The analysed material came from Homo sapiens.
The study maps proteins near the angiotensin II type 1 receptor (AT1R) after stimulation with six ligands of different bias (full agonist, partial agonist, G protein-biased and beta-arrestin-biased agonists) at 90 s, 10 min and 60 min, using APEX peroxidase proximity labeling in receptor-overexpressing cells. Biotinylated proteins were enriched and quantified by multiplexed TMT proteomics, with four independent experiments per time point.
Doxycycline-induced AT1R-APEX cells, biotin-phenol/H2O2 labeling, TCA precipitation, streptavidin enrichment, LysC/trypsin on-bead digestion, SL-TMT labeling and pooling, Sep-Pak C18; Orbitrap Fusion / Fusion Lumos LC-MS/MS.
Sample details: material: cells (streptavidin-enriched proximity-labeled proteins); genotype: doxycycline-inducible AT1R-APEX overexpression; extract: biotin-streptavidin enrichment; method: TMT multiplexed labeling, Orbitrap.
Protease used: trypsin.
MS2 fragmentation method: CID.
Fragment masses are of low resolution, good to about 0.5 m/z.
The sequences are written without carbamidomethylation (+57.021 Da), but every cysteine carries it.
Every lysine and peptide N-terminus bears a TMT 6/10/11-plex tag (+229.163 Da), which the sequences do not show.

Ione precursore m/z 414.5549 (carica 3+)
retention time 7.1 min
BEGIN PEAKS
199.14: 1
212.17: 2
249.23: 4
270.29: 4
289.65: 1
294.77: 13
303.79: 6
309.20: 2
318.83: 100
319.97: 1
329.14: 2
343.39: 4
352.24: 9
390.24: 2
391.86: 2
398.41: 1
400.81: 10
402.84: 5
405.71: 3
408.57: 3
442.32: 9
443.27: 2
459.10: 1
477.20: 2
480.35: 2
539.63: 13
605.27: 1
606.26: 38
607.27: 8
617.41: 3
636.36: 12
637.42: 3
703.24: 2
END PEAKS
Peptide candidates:
#1 CSEPPPVAR (99%)
Modifications: only the fixed ones | Elemental formula: C50[13C]4H89N14[15N]O16S | Calculated monoisotopic mass: 1240.6437 Da | Intensity explained: 76% | Bond coverage: 5 of 8 | Protein: Insulin receptor substrate 4 (IRS4, O14654) | Taxon: Homo sapiens | Neutral mass: 1240.643 Da | Residues the ladder does not order: P6-R9
Identified fragments: y5^2 270.29 | y6^2 318.83 | b4^2 352.24 | b1 390.24 | b5-18^2 391.86 | b5^2 400.81 | prec-18^3 408.57 | y4 442.32 | y4 isotope 443.27 | b2 477.20 | b3 606.26 | b3 isotope 607.27 | y6 636.36 | y6 isotope 637.42 | b4 703.24